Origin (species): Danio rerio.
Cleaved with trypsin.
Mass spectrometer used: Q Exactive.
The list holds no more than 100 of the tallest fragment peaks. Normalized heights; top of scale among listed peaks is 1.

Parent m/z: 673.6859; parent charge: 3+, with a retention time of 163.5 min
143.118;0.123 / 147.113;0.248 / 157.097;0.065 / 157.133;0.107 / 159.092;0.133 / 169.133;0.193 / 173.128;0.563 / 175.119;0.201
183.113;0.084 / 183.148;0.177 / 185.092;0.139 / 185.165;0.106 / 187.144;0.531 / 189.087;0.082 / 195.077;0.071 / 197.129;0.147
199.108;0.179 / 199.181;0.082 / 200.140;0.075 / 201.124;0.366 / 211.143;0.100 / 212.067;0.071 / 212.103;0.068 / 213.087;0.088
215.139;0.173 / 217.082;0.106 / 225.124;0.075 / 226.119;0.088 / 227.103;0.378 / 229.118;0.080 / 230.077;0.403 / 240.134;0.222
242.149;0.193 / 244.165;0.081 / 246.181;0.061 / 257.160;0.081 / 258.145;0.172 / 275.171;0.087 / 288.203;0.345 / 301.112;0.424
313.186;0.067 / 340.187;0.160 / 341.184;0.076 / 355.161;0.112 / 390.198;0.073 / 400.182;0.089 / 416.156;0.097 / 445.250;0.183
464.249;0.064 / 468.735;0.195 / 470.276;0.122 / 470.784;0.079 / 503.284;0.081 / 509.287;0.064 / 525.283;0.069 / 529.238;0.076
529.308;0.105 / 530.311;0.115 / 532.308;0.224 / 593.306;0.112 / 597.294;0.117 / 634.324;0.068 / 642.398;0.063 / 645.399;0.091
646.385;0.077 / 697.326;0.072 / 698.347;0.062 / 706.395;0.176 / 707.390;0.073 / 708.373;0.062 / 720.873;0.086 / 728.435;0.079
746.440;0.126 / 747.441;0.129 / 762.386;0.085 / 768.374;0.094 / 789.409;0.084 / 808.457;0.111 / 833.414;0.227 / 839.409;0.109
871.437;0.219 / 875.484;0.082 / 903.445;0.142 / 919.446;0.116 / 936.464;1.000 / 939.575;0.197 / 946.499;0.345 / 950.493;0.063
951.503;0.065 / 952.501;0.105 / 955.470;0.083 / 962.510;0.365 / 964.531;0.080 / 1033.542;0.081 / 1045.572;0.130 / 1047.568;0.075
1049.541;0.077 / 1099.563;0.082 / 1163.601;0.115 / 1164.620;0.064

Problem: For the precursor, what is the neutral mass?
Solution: The m/z less the proton mass (1.00728), all multiplied by 3, is 2018.036 Da.

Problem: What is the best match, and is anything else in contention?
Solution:
#1 TVLQIDWNIPAAHDGVNR (almost certain)

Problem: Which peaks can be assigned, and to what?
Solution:
ion	m/z
y9	936.46
a2	173.13
b2	201.12
internal PAA	240.13
y1	175.12
y9 2+	468.74
y4	445.25
Imm-W	159.09
y9-NH3	919.45
y11	1163.60
y8	839.41
b8-H2O	952.50
internal DWN	416.16
y7	768.37
b2-H2O	183.11
y10	1049.54
internal IDWN	529.24
y6	697.33
y10 2+	525.28
y17-H2O 2+	950.49
Probably mixed in: EKPELEQTVSETLSGLQK/3 at m/z 672.69, with y1 147.11, b2 258.15, y2 275.17, y5 532.31, y7 746.44, y8 875.48, b8 955.47, y9 962.51